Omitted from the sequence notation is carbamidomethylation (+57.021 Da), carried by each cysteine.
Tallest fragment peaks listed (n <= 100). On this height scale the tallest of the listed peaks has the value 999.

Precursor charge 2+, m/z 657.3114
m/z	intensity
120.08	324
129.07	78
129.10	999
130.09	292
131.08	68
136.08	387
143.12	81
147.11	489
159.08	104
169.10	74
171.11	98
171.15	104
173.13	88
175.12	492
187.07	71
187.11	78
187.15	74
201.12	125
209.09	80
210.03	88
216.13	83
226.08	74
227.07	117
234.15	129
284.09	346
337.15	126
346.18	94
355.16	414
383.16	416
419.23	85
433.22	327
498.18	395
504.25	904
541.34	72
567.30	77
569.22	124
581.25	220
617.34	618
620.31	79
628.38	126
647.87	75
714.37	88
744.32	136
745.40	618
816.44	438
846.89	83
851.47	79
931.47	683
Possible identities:
#1 EN[Ammonia-loss]GVDAQIASGGGR (prob. 65%)
Neutral mass: 1312.608 Da
Identified fragments:
504.25 → y6
931.47 → y10
617.34 → y7
745.40 → y8
175.12 → y1
816.44 → y9
383.16 → b4
355.16 → a4
498.18 → b5
284.09 → b3
433.22 → y5
569.22 → b6
227.07 → b2
159.08 → internal AS
346.18 → y4
187.07 → internal DA
131.08 → internal AS-CO

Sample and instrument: Biological source: Arabidopsis thaliana. Conditions of this sample: strain: Col-0; genotype: wild type; material: seedlings (cotyledons); treatment: lincomycin; time: 6 days after sowing; extract: soluble protein fraction. Proteins were digested with trypsin. What were the spectra measured on? Q Exactive.